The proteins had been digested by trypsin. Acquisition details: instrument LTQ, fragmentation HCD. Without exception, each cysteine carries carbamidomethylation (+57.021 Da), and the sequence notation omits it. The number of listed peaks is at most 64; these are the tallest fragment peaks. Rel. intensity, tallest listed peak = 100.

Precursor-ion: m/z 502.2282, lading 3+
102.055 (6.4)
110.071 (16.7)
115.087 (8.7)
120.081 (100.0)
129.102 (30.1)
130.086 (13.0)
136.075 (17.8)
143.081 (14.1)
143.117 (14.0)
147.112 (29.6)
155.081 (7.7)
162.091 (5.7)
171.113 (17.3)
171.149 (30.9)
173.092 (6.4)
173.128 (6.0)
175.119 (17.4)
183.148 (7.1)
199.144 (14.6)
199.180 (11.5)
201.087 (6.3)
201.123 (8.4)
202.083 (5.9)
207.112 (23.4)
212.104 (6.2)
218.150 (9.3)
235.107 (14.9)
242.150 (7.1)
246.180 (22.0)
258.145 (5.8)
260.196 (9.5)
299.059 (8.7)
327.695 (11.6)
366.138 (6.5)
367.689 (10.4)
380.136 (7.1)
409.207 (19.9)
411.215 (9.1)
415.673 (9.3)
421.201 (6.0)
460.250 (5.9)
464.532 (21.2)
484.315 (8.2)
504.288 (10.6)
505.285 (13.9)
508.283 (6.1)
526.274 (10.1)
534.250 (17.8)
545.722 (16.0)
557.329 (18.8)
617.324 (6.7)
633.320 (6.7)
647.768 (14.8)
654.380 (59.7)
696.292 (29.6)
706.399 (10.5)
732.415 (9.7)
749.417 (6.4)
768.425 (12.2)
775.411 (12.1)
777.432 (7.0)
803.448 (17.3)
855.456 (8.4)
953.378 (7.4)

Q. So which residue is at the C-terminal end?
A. K, lysine.

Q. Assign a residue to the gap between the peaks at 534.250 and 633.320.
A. The observed gap, 99.070, agrees with the residue mass of valine (V), 99.068.

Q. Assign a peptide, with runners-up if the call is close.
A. LPGFHCCVGSGGEK
Match confidence: 99%

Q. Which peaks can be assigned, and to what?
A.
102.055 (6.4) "E immonium"
110.071 (16.7) "H immonium"
115.087 (8.7) "n/a"
120.081 (100.0) "F immonium"
129.102 (30.1) "y1-H2O"
130.086 (13.0) "y1-NH3"
136.075 (17.8) "n/a"
143.081 (14.1) "n/a"
143.117 (14.0) "n/a"
147.112 (29.6) "y1"
155.081 (7.7) "n/a"
162.091 (5.7) "n/a"
171.113 (17.3) "n/a"
171.149 (30.9) "n/a"
173.092 (6.4) "n/a"
173.128 (6.0) "n/a"
175.119 (17.4) "n/a"
183.148 (7.1) "a2"
199.144 (14.6) "n/a"
199.180 (11.5) "n/a"
201.087 (6.3) "n/a"
201.123 (8.4) "n/a"
202.083 (5.9) "int. GSG"
207.112 (23.4) "n/a"
212.104 (6.2) "n/a"
218.150 (9.3) "n/a"
235.107 (14.9) "n/a"
242.150 (7.1) "n/a"
246.180 (22.0) "n/a"
258.145 (5.8) "y2-H2O"
260.196 (9.5) "n/a"
299.059 (8.7) "n/a"
327.695 (11.6) "n/a"
366.138 (6.5) "n/a"
367.689 (10.4) "n/a"
380.136 (7.1) "n/a"
409.207 (19.9) "n/a"
411.215 (9.1) "n/a"
415.673 (9.3) "n/a"
421.201 (6.0) "n/a"
460.250 (5.9) "n/a"
464.532 (21.2) "y13^3"
484.315 (8.2) "n/a"
504.288 (10.6) "n/a"
505.285 (13.9) "n/a"
508.283 (6.1) "n/a"
526.274 (10.1) "n/a"
534.250 (17.8) "y6"
545.722 (16.0) "y10^2"
557.329 (18.8) "n/a"
617.324 (6.7) "n/a"
633.320 (6.7) "y7"
647.768 (14.8) "y12^2"
654.380 (59.7) "n/a"
696.292 (29.6) "y13^2"
706.399 (10.5) "n/a"
732.415 (9.7) "n/a"
749.417 (6.4) "n/a"
768.425 (12.2) "n/a"
775.411 (12.1) "n/a"
777.432 (7.0) "n/a"
803.448 (17.3) "n/a"
855.456 (8.4) "n/a"
953.378 (7.4) "y9"